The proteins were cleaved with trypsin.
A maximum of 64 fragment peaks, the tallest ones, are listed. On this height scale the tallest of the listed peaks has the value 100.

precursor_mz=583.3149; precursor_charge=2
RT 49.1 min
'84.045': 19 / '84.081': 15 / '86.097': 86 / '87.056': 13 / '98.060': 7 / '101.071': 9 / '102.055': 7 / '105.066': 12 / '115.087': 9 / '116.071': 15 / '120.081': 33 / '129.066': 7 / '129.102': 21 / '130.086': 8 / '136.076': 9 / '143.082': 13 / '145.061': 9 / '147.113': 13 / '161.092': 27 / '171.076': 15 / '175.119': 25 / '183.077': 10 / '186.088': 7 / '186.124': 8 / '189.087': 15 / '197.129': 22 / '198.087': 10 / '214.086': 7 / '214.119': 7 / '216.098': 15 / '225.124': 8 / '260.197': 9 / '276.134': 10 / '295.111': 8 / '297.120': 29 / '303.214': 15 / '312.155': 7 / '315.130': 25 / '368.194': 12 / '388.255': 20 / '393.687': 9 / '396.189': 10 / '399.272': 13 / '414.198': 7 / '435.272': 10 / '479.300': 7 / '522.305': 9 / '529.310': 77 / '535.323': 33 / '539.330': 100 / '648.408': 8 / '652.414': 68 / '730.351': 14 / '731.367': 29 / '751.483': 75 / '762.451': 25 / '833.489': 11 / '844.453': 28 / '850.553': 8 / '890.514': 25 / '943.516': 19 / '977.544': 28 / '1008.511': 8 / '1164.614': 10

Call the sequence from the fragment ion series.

Taking the precursor at m/z 583.3149 with its charge of 2+, we get a neutral mass of 1164.615 Da.

y series from the C-terminal end, starting value H2O + H+ (19.018):
y1 147.113: +128.095 = K
y2 260.197: +113.084 = L/I
y? 388.255: +128.058 = possibly Q, or A + G (order not shown)
y? 535.323: +147.068 = F
y? 648.408: +113.085 = L/I
y? 762.451: +114.043 = N
y? 833.489: +71.038 = A
y? 890.514: +57.025 = G
y? 977.544: +87.030 = S
Subtracting the last y ion from MH+: 188.08 = possibly G + M, or S + T (order not shown)

Together the steps give [188.08]SGANLF[128.058]LK, with each open stretch written as its mass. I and L are not distinguished.

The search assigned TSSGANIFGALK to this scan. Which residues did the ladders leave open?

- TS: calculated 188.080, observed 188.08
- GA: calculated 128.059, observed 128.058
Peptide mass: 1164.614 Da (calculated).

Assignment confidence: firm
Annotated peaks:
86.097 imm L/I
120.081 imm F
535.323 y5
977.544 y10
161.092 a2
315.130 b4-H2O
762.451 y7
890.514 y9
129.102 y1-H2O
388.255 y4
216.098 int(SGA)
189.087 b2
84.081 imm K-NH3
171.076 b2-H2O
87.056 imm N
147.113 y1
833.489 y8
198.087 int(SGA-H2O)
276.134 int(FGA)
260.197 y2
648.408 y6
130.086 y1-NH3
Further peaks fit a co-eluting peptide: EANVVLPPLGR [z=2] - y1 175.119, b4 414.198, y5 539.330, y6 652.414, y7 751.483, y8 850.553